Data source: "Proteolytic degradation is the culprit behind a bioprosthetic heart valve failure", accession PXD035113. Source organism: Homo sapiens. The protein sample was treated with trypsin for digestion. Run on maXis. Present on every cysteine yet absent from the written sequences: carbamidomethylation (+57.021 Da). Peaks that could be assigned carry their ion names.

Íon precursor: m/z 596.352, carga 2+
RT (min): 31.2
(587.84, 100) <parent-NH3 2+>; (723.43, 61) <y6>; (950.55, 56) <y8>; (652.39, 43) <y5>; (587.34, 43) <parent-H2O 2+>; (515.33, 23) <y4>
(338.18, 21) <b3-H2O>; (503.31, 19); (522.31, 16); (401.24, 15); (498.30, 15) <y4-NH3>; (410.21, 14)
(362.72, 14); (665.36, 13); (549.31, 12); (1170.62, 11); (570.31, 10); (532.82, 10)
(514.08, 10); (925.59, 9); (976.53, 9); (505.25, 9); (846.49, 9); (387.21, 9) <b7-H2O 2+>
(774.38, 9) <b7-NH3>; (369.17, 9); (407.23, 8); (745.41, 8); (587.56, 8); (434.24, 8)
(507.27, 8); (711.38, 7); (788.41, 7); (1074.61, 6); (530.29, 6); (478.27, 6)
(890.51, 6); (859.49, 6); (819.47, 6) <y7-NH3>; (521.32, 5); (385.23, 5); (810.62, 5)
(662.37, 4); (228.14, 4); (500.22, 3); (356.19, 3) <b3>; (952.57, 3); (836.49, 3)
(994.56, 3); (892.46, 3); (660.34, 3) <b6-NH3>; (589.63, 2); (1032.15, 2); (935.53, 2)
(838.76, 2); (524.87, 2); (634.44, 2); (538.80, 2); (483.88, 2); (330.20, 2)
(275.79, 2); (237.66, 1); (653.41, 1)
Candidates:
- QLNLAHNILR - 0.99
PTMs: none | Elemental formula: C52H90N18O14 | Share of listed intensity explained: 54% | Backbone bonds with an ion: 5 of 9 | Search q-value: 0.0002 | Source protein: Prolargin (PRELP, P51888) | Residues: 225-234